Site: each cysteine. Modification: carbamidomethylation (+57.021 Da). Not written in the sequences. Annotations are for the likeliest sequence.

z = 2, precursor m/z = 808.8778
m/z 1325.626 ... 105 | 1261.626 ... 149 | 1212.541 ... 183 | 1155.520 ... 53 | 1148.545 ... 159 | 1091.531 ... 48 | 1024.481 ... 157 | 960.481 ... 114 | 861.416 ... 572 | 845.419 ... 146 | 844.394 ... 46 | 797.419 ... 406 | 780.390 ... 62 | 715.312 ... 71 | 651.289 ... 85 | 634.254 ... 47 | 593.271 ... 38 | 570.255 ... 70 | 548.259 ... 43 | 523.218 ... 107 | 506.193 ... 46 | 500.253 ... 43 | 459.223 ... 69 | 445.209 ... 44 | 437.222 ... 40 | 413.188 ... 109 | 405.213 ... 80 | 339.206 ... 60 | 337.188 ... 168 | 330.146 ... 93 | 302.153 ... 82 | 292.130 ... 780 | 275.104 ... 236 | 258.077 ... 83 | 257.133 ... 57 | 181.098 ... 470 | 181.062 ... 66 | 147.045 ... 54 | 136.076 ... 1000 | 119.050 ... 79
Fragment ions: 136.076 Imm-Y; 292.130 b2; 861.416 y7; 797.419 y7-CH4SO; 275.104 b2-NH3; 1212.541 y10; 1148.545 y10-CH4SO; 1024.481 y8; 1261.626 y11-CH4SO; 960.481 y8-CH4SO; 523.218 y4; 1325.626 y11; 302.153 internal LGM; 405.213 b3; 715.312 internal PIQNM[+15.9949]D; 459.223 y4-CH4SO; 339.206 internal PIQ; 1155.520 y9; 634.254 y5-NH3; 844.394 y7-NH3; 506.193 y4-NH3; 445.209 b4-NH3; 593.271 b5
Candidate: YQLGMYPIQNM[+15.9949]DK (almost certain)
Formula: C71H109N17O22S2; Backbone bonds with an ion: 6 of 12; Residues whose order the peaks leave open: Y1-Q2, P7-Q9, N10-K13

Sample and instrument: The sample was prepared from Homo sapiens. Digestion was done with trypsin. The spectra were recorded with HCD fragmentation.